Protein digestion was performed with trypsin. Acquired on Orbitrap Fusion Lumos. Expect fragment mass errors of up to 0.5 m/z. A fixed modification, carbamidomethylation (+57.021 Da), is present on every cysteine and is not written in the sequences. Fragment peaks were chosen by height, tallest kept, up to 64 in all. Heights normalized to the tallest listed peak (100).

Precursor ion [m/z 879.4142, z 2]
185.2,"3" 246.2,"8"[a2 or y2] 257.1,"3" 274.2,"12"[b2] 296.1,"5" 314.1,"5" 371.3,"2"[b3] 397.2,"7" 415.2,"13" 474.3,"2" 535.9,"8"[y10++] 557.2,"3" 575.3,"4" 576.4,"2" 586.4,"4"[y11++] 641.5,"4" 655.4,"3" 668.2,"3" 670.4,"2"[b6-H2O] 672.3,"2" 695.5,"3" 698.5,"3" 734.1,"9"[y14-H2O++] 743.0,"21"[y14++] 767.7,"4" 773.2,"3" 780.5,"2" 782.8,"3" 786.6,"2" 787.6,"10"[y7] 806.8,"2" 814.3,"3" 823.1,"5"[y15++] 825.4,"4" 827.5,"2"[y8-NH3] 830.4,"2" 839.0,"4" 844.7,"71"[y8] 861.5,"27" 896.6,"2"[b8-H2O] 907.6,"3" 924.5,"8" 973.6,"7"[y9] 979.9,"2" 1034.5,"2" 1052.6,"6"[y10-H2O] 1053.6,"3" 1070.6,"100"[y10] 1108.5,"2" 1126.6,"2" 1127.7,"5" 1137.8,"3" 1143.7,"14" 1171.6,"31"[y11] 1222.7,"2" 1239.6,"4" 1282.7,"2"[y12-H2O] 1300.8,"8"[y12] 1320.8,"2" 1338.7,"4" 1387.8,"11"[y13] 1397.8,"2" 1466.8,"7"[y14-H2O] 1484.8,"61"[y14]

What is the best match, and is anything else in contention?
#1 ICPSETPEGPNCGLVK: very strong, 99%

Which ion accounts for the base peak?
Ion y10 is the peak at m/z 1070.6: the last 10 residues (PEGPNCGLVK), charge 1+.